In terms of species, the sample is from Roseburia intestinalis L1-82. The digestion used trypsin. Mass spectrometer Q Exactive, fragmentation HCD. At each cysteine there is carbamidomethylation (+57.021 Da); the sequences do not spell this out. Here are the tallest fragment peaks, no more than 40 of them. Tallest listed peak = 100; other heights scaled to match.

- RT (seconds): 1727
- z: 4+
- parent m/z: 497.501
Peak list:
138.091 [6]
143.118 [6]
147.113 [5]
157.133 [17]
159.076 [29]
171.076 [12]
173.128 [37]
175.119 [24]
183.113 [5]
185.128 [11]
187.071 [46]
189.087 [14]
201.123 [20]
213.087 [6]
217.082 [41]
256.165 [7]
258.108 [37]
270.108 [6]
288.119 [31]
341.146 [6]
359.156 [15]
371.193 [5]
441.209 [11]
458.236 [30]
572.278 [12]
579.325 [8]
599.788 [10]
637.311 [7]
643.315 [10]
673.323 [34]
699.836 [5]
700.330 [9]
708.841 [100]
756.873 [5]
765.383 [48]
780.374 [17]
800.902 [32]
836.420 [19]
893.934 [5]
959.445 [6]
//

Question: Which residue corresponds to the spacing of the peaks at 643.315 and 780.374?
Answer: With a residue mass of 137.059, histidine (H) matches the gap of 137.059.

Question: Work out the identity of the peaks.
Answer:
- y(1), 175.119
- y(4), 458.236
- y(5), 572.278
- y(6), 643.315
- y(7), 780.374
- y(10) 2+, 599.788
- y(11) 2+, 673.323
- y(12) 2+, 708.841
- y(14) 2+, 800.902
- y(15) 2+, 836.420
- y(16) 2+, 893.934
- b(2), 201.123
- b(14) 2+, 765.383
- y(4)-NH3, 441.209
- y(12)-NH3 2+, 700.330
- b(2)-H2O, 183.113
- b(13)-NH3 2+, 699.836
- a(2), 173.128
- int. AI-CO, 157.133
- int. DA-CO, 159.076
- int. AI, 185.128
- int. DA, 187.071
- int. TD-CO, 189.087
- int. TD, 217.082
- int. AAI, 256.165
- int. DAA, 258.108
- int. TDA-H2O, 270.108
- int. TDA, 288.119
- int. TDAA, 359.156
- int. DAAI, 371.193

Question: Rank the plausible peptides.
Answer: VTDAAIAFFRDHANPGER
Confidence: almost certain

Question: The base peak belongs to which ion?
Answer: m/z 708.841: y(12) 2+, the last 12 residues (AFFRDHANPGER), charge 2+.

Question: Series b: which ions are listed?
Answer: b2 and b14.